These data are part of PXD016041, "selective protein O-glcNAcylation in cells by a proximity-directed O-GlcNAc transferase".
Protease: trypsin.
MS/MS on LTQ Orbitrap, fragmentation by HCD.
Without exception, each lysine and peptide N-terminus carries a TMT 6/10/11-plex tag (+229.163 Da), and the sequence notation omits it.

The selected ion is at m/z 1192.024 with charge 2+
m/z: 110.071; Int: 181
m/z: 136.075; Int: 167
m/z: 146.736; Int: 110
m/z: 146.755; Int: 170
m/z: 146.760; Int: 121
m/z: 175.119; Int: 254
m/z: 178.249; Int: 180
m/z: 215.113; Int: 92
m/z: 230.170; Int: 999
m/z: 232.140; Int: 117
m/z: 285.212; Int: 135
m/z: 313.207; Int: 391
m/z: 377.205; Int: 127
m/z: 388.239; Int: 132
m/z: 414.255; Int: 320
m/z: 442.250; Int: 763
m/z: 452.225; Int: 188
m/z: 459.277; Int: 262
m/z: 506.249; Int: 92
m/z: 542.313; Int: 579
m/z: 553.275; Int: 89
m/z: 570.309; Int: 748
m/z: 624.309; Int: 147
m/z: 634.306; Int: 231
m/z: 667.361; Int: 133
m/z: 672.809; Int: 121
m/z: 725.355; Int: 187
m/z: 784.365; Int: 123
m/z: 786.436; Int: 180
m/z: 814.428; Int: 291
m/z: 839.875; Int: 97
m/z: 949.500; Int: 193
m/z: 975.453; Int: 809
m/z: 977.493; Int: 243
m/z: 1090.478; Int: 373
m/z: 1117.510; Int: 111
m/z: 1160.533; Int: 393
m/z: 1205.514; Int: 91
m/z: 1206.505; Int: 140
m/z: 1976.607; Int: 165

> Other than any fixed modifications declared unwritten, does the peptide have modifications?
The answer is yes: oxidation on M1.

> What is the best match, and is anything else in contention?
M[+15.9949]EQPFYHDDSYTATGYGR (high, 99%)

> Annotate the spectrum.
110.071 -> H immonium; 136.075 -> Y immonium; 175.119 -> y1; 215.113 -> y2-17; 230.170 -> whole tag; 232.140 -> y2; 377.205 -> b1; 442.250 -> b2-64; 452.225 -> y4; 506.249 -> b2; 553.275 -> y5; 570.309 -> b3-64; 624.309 -> y6; 634.306 -> b3; 667.361 -> b4-64; 725.355 -> y7; 814.428 -> b5-64; 975.453 -> y9; 977.493 -> b6-64; 1090.478 -> y10; 1160.533 -> b7-18; 1205.514 -> y11

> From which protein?
Transcription factor JunB (JUNB, P17275), residues 5 to 22.